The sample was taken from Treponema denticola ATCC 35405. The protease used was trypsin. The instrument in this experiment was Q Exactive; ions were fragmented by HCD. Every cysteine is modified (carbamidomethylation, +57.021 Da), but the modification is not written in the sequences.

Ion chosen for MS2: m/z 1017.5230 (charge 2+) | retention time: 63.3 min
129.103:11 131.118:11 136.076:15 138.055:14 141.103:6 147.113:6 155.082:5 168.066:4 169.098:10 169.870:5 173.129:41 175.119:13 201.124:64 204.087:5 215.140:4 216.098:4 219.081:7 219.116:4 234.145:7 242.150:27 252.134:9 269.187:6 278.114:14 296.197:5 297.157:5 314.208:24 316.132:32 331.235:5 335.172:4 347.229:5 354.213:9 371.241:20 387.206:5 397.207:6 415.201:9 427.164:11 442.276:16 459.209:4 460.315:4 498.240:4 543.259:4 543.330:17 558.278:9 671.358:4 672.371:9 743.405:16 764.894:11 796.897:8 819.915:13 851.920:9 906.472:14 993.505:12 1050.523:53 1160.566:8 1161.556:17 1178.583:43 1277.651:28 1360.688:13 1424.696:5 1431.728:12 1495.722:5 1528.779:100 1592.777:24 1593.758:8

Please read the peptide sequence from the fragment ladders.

Neutral mass 2033.031 Da (precursor m/z 1017.5230, 2+).

From a start of water plus a proton (19.018), the y ions read from the C-terminal end:
y1 175.119: +156.101 = R
y3 371.241: +196.122 = perhaps P + V (order unknown)
y4 442.276: +71.035 = A
y5 543.330: +101.054 = T
y6 672.371: +129.041 = E
y7 743.405: +71.034 = A
y8 906.472: +163.067 = Y
y9 993.505: +87.033 = S
y10 1050.523: +57.018 = G
y11 1178.583: +128.060 = Q
y12 1277.651: +99.068 = V
y13 1424.696: +147.045 = M(+15.99)
y14 1495.722: +71.026 = A
Last y ion to MH+: 538.32 = a stretch of undetermined residues

b series from the N-terminal end, starting value H+ (1.007):
b2 201.124: +200.117 = perhaps L/I + S, or T + V (order unknown)
b3 314.208: +113.084 = L/I
b ion 1592.777: +1278.569 = a stretch of undetermined residues

From b 314.208, y 1495.722 and the neutral mass: 225.12 = perhaps P + Q (order unknown)

So far the sequence reads [200.117]L[225.12]AM(ox)VQGSYAETA[196.122]R, with masses in place of the unread parts. Mass does not tell L from I, so L stands for either.

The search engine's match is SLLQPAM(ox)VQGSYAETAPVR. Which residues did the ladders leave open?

- SL: calculated 200.116, observed 200.117
- QP: calculated 225.111, observed 225.12
- PV: calculated 196.121, observed 196.122
Total: 2033.025 Da calculated, 2033.031 Da from the precursor.

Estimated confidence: 0.99
Fragment assignments: [(136.08, "Y immonium"), (141.10, "internal-PA-28"), (169.10, "internal-PA"), (173.13, "a2"), (175.12, "y1"), (201.12, "b2"), (219.08, "internal-AM(ox)"), (242.15, "internal-LQ"), (296.20, "b3-18"), (297.16, "internal-QPA"), (314.21, "b3"), (316.13, "internal-PAM(ox)"), (354.21, "y3-17"), (371.24, "y3"), (415.20, "internal-PAM(ox)V"), (442.28, "y4"), (543.26, "internal-PAM(ox)VQ"), (543.33, "y5"), (672.37, "y6"), (743.41, "y7"), (764.89, "y15-64^2+"), (796.90, "y15^2+"), (851.92, "y16-18^2+"), (906.47, "y8"), (993.51, "y9"), (1050.52, "y10"), (1160.57, "y11-18"), (1161.56, "y11-17"), (1178.58, "y11"), (1277.65, "y12"), (1360.69, "y13-64"), (1424.70, "y13"), (1431.73, "y14-64"), (1495.72, "y14"), (1528.78, "y15-64"), (1592.78, "b15")]